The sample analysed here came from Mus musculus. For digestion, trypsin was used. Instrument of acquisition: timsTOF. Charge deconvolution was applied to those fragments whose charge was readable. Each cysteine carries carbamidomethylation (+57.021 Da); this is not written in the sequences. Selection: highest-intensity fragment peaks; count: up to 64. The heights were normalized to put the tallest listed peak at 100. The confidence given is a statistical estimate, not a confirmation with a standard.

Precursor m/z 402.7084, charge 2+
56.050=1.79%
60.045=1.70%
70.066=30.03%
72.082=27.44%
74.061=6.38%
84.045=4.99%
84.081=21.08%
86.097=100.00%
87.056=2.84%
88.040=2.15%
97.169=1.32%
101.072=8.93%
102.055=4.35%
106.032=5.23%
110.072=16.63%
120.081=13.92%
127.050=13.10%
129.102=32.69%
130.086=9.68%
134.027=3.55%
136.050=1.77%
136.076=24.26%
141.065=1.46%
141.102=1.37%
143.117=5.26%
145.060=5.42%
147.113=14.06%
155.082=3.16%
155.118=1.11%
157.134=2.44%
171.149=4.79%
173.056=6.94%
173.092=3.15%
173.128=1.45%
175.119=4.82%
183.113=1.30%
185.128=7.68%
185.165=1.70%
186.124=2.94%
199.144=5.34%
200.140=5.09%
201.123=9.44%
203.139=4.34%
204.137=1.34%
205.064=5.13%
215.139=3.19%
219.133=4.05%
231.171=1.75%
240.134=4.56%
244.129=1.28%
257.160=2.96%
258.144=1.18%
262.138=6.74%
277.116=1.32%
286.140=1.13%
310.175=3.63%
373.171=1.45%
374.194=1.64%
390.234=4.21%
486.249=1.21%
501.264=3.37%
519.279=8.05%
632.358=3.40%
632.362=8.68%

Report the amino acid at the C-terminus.
Lysine, K.

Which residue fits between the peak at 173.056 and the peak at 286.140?
Observed difference: 113.084. Matching residue: leucine or isoleucine (L/I). Residue mass: 113.084.

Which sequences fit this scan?
GDLEKDK
Estimated probability: 99%

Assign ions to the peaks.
{"E-H2O immonium": 84.045, "K-NH3 immonium": 84.081, "L/I immonium": 86.097, "D immonium": 88.040, "E immonium": 102.055, "y1-H2O": 129.102, "y1-NH3": 130.086, "a2": 145.060, "y1": 147.113, "b2": 173.056, "y2-H2O": 244.129, "a3": 258.144, "y2": 262.138, "b3": 286.140, "internal-EKD": 373.171, "y6++": 374.194, "y3": 390.234, "y4-H2O": 501.264, "y4": 519.279, "y5": 632.362}